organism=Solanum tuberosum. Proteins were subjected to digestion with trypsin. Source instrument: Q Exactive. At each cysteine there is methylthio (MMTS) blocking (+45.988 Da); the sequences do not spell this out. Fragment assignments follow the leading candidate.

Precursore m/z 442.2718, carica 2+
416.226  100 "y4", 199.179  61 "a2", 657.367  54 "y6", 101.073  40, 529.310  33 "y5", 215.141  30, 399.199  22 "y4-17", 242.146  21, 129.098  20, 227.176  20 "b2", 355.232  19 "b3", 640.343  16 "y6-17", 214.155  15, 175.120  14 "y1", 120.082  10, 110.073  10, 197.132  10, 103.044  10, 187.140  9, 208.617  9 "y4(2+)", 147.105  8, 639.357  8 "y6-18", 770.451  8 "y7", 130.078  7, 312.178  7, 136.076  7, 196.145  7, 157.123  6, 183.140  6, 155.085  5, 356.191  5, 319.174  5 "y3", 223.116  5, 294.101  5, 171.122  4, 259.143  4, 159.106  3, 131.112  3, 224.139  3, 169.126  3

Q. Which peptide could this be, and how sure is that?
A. LLQIPGSR
Confidence: confident, 99%
Could also be: n/a